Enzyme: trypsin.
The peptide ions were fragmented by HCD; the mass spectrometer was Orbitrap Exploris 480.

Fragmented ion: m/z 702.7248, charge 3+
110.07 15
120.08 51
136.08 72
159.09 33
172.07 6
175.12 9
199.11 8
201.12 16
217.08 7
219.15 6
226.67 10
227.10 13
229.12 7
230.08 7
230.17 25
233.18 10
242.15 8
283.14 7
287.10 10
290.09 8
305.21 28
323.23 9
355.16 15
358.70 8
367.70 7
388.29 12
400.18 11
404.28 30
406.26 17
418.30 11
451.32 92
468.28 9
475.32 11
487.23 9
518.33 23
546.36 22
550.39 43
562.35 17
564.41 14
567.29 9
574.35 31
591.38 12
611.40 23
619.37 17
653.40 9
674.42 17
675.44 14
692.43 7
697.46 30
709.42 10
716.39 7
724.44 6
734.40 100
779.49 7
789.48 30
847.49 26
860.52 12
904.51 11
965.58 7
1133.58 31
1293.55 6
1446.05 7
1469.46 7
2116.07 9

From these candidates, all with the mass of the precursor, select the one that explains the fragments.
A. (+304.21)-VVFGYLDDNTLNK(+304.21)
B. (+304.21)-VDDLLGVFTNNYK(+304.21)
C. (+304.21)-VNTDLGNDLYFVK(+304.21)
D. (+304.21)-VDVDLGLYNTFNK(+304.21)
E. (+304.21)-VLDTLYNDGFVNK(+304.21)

C. Matches among the b and y ions: 3 for A, 3 for B, 11 for C, 2 for D and 2 for E.

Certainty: confident
Assigned peaks: 734.40 -> b4, 451.32 -> y1, 136.08 -> imm(Y), 120.08 -> imm(F), 550.39 -> y2, 1133.58 -> b8, 404.28 -> b1, 697.46 -> y3, 305.21 -> tag ion, 847.49 -> b5, 518.33 -> b2, 619.37 -> b3, 201.12 -> int(DL-CO), 591.38 -> a3, 860.52 -> y4, 400.18 -> int(DLGN), 904.51 -> b6, 287.10 -> int(GND), 229.12 -> int(DL), 230.08 -> int(ND), 716.39 -> b4-H2O, 217.08 -> int(TD), 172.07 -> int(GN)